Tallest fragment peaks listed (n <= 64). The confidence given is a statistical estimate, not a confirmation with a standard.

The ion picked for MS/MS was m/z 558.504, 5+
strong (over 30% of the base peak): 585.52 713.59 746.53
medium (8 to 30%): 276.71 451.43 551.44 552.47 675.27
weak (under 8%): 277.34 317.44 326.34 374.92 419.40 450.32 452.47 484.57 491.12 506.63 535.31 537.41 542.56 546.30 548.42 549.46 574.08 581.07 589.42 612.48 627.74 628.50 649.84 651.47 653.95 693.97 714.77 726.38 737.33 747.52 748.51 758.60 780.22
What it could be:
1. [TMTpro]-NK[TMTpro]EDQYEHLDAADVTK[TMTpro]	99%
Molecular formula: C103[13C]21H197N25[15N]6O40
Theoretical neutral mass: 2787.4861 Da
Organism: Mus musculus
Residues whose order the peaks leave open: N1-D4, Q5-E7, H8-A12
Fragment ions: 276.71 y2^2+, 451.43 y1, 452.47 y1 isotope, 548.42 b4^2+, 552.47 y2, 651.47 y3, 675.27 b12^3+, 713.59 b13^3+, 746.53 b14^3+, 758.60 b7^2+

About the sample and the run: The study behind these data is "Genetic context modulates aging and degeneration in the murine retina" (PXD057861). Organism of origin: Mus musculus. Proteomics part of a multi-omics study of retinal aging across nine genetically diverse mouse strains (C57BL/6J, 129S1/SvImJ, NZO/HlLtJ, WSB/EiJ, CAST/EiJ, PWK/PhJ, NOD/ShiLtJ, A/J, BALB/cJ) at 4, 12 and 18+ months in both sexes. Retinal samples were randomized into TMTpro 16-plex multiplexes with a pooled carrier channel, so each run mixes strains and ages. Digestion was done with trypsin. Which instrument and fragmentation? Orbitrap Eclipse and CID. Fragment masses are of low resolution, good to about 0.5 m/z.